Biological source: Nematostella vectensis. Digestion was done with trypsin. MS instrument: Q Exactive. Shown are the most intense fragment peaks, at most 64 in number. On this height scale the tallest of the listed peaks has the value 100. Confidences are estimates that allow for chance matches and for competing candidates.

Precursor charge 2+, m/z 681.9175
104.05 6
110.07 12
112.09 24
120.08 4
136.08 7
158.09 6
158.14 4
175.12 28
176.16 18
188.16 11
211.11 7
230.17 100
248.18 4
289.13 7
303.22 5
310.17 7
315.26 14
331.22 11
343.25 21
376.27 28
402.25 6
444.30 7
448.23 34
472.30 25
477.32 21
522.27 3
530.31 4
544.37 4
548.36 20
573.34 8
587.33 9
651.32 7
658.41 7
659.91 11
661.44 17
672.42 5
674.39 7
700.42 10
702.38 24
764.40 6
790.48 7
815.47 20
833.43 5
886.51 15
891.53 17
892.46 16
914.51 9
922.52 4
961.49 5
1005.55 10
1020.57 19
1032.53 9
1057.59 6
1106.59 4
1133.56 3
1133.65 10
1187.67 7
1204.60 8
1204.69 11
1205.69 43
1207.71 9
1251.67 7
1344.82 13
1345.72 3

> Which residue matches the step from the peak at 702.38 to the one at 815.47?
The distance between the peaks is 113.09, which fits the residue mass of leucine or isoleucine (L/I), 113.08.

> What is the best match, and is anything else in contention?
(+229.16)-LETELATK(+229.16) (prob. 0.99)

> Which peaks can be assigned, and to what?
y1 (376.27); y2 (477.32); y3 (548.36); y4 (661.44); y5 (790.48); y6 (891.53); y7 (1020.57); b1 (343.25); b2 (472.30); b3 (573.34); b4 (702.38); b5 (815.47); b6 (886.51); a1 (315.26); a2 (444.30); a4 (674.39); tag ion (230.17)

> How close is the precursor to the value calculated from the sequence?
The calculated m/z equals 681.9159; accordingly, the error equals +2.4 ppm.

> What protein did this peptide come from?
Liprin-alpha CC2 domain-containing protein (NEMVEDRAFT_v1g197109, A7RH89), residues 178 to 185.

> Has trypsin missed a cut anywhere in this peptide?
Count: 0.

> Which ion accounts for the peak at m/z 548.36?
Ion: y3. m/z: 548.36. Corresponds to the last 3 residues (ATK), charge 1+.